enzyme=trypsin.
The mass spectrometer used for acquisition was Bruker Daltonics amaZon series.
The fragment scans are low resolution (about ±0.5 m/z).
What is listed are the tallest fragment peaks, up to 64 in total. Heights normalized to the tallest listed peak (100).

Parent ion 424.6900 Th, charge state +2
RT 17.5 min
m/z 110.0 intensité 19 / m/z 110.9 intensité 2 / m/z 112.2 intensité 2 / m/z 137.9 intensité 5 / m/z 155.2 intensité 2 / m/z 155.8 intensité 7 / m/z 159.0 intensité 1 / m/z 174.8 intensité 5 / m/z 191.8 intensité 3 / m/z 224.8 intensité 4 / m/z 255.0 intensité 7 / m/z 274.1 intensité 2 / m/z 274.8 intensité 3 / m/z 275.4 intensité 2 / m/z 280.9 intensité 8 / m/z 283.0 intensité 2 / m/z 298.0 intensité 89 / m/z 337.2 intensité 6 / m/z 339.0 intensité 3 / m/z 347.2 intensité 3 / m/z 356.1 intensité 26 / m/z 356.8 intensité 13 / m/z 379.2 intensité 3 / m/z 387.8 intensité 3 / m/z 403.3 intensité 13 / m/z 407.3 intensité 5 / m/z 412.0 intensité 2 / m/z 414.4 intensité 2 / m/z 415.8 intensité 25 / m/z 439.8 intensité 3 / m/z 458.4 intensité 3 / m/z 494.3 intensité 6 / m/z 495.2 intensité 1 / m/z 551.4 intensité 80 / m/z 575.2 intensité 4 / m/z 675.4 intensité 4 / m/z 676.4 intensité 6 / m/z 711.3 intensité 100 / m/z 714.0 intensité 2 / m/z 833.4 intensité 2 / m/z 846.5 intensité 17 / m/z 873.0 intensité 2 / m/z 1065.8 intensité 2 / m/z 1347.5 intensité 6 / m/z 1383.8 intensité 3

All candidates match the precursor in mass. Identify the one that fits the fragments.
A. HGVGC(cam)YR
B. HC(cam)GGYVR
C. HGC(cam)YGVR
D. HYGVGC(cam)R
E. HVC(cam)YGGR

Candidate B. Counting the matched b and y ions gives 4 for A, 10 for B, 7 for C, 5 for D and 5 for E.

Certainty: 99%
Peaks accounted for: 274.1 = y2+, 494.3 = y4+, 551.4 = y5+, 711.3 = y6+, 356.1 = y6++, 298.0 = b2+, 575.2 = b5+, 337.2 = b3-H2O+, 415.8 = precursor-H2O++, 495.2 = y4+ 13C